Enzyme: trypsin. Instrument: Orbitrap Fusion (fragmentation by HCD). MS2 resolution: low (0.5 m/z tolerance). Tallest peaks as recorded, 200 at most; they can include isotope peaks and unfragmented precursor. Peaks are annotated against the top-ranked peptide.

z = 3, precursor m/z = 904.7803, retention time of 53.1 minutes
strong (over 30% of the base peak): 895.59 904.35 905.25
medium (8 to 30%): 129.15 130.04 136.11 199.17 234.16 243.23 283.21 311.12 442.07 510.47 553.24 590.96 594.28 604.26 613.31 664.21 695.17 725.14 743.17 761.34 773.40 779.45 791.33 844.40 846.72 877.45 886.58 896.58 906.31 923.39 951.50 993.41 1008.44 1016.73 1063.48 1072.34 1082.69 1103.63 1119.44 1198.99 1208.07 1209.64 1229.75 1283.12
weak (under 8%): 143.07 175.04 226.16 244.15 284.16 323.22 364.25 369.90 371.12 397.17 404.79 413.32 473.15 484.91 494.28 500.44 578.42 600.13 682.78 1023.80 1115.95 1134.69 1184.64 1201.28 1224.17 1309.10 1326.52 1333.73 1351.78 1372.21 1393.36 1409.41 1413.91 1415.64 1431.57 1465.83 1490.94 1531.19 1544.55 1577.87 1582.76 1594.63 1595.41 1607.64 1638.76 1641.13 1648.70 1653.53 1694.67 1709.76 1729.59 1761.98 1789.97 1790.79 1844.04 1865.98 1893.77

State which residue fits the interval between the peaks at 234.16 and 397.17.
Observed difference: 163.01. Matching residue: tyrosine (Y). Residue mass: 163.06.

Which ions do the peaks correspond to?
y2+ +SK at 234.16, y3+ +Y at 397.17, y3++ at 199.17, y4+ +L at 510.47, y9+ at 993.41, y13+ at 1465.83, y16+ +PNL at 1789.97, y16++ at 895.59, y18++ +NQ at 1016.73, y22++ at 1283.12, b2+ +FY at 311.12, b4+ +NQ at 553.24, b7+ +QNQ at 923.39, y1-H2O+ at 129.15, y10-H2O+ at 1103.63, y16-H2O++ at 886.58, b5-NH3+ at 664.21, a2+ at 283.21, immonium Y at 136.11, y16+ isotope at 1790.79

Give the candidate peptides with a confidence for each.
FYNQQNQPNLDTQKGPESLLYSK (0.98)

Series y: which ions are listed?
y2, y3, y4, y9, y13, y16, y18 and y22.

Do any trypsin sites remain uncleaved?
missed=1; after K14.

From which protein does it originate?
Zinc finger MYM-type protein 3 (zmym3.L, A0A1L8F6Y9), residues 696 to 718.

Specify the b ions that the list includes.
b2, b4 and b7.